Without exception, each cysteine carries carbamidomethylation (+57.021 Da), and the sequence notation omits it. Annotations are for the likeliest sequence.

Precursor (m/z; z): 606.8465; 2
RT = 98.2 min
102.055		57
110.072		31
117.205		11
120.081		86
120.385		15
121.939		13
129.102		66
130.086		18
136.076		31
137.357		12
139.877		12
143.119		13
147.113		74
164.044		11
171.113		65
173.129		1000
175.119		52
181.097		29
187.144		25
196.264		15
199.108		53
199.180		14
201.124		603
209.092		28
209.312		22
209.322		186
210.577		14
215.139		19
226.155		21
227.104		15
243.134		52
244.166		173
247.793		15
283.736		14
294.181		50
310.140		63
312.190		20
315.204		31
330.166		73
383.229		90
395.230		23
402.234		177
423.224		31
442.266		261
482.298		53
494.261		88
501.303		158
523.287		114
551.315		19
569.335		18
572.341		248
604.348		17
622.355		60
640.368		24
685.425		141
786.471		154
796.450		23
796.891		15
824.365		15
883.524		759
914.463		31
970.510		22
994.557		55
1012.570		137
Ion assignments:
- 173.129: a2
- 883.524: y9
- 201.124: b2
- 442.266: y9 2+
- 572.341: y6
- 402.234: y4
- 244.166: y2
- 501.303: y5
- 786.471: y8
- 685.425: y7
- 1012.570: y10
- 383.229: internal PTLA
- 147.113: y1
- 330.166: b3
- 129.102: y1-H2O
- 171.113: internal AV
- 102.055: imm(E)
- 994.557: y10-H2O
- 482.298: internal PTLAV
- 199.108: internal PT
- 243.134: internal LE
- 294.181: internal PTL-H2O
- 315.204: y3
- 181.097: internal PT-H2O
- 209.092: internal EP-H2O
- 187.144: internal TL-CO
- 226.155: y2-H2O
- 312.190: internal PTL
- 215.139: internal TL
- 130.086: y1-NH3
- 227.104: internal EP
- 143.119: internal AV-CO
Interpretation: SLEPTLAVSAPK (confident)
Molecular formula: C54H93N13O18; Precursor error: +1.9 ppm; Backbone bonds with an ion: 10 of 11; Protein: Envoplakin (EVPL, Q92817); Protein positions: 831-842; Protein's organism: Homo sapiens; Measured neutral mass: 1211.678 Da

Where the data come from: Sample species: Homo sapiens. Conditions of this sample: material: stimulated saliva; extract: LysC and trypsin digest; method: nano-LC C18 reversed phase, Q Exactive HF, top12 DDA HCD. Peptides were fragmented with HCD.